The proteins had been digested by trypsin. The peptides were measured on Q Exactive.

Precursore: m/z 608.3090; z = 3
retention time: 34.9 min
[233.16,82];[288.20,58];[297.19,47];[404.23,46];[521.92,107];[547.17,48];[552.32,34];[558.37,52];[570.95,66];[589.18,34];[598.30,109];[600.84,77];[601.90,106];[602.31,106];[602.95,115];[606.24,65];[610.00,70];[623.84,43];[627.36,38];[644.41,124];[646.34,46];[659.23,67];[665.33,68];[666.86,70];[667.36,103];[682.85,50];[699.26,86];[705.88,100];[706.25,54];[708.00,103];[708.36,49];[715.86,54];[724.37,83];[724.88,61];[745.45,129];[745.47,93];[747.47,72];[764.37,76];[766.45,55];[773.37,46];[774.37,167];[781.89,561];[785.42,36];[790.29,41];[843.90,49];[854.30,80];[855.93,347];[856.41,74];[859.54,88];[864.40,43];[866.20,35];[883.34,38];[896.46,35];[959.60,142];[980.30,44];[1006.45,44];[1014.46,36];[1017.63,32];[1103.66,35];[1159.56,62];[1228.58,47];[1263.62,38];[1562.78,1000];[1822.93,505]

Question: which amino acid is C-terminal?
Arginine, written R.

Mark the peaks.
y2 +LR at 288.20, y5 +IKD at 644.41, y6 +T at 745.45, y8 +TI at 959.60, y10 +SG at 1103.66, y10^2 at 552.32, y12^2 +DN at 666.86, y13^2 +D at 724.37, y14 +D at 1562.78, y14^2 at 781.89, b5 at 606.24, y13-17^2 at 715.86, y14-17^2 at 773.37, b7-17 at 790.29, a2 at 233.16, precursor-18^3 at 602.31, precursor at 1822.93, y12^2 M+1 at 667.36

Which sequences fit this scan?
LFDDDNSGTITIKDLR, probability 99%

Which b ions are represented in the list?
b5.

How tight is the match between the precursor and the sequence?
Error in ppm: -3.1 (calculated m/z 608.3109).

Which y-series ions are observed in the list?
y2, y5, y6, y8, y10, y12, y13 and y14.

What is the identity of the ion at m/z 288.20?
The identity of the m/z 288.20 peak is y2: the last 2 residues (LR), charge 1+.